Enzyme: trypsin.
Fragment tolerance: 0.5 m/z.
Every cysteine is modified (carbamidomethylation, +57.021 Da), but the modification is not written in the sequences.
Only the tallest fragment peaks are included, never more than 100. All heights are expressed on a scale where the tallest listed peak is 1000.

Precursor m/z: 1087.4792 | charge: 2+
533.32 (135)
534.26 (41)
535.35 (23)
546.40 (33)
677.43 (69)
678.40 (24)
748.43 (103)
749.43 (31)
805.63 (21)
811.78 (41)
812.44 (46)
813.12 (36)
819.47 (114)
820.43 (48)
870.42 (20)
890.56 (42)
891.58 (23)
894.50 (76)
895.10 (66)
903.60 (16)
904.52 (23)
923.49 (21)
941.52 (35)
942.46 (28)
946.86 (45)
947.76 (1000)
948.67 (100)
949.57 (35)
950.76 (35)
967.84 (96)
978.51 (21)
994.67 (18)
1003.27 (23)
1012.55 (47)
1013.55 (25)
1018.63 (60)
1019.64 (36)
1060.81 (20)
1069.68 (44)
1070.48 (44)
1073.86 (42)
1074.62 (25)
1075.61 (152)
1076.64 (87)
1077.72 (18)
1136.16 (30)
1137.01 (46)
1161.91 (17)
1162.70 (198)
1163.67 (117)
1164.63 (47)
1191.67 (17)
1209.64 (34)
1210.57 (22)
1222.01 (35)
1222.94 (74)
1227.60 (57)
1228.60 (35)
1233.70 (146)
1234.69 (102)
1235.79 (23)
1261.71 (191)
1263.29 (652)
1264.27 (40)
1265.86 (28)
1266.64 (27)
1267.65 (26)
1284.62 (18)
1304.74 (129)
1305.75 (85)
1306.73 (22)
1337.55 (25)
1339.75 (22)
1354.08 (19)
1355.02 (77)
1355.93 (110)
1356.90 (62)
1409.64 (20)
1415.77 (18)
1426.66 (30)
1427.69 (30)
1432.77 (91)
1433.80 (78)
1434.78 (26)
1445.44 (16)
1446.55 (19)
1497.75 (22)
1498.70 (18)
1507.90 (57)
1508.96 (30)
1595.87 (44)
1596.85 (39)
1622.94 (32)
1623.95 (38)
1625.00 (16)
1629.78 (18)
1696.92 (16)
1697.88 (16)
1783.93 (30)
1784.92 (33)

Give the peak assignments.
y4 (546.40) | y5 +M (677.43) | y6 +A (748.43) | y7 +A (819.47) | y8 +A (890.56) | y9 +G (947.76) | y10 +A (1018.63) | y11 +G (1075.61) | y12 +S (1162.70) | y13 +A (1233.70) | y14 +A (1304.74) | y15 +Q (1432.77) | y16 +Y (1595.87) | y18 +ST (1783.93) | b7 (870.42) | b8 +A (941.52) | b9 +A (1012.55) | b12 +SGA (1227.60) | b13 +G (1284.62) | b15 +AA (1426.66) | b16 +A (1497.75) | b8-H2O (923.49) | b12-H2O (1209.64) | b15-NH3 (1409.64) | y5 iso1 (678.40) | y6 iso1 (749.43) | y7 iso1 (820.43) | y8 iso1 (891.58) | y9 iso1 (948.67) | b9 iso1 (1013.55) | y10 iso1 (1019.64) | y11 iso1 (1076.64) | y12 iso1 (1163.67) | b12 iso1 (1228.60) | y13 iso1 (1234.69) | y14 iso1 (1305.75) | b15 iso1 (1427.69) | y15 iso1 (1433.80) | b16 iso1 (1498.70) | y16 iso1 (1596.85) | y18 iso1 (1784.92)

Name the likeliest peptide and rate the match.
- MCVSTYQAASGAGAAAMEELR: near certain, 99%

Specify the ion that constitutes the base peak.
Assignment for m/z 947.76: y9, i.e. the last 9 residues (GAAAMEELR), charge 1+.

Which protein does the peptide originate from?
aspartate-semialdehyde dehydrogenase (CHLRE_09g389689v5, A8J173), residues 185 to 205.

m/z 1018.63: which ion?
The annotation at m/z 1018.63 is y10, which stands for the last 10 residues (AGAAAMEELR), charge 1+.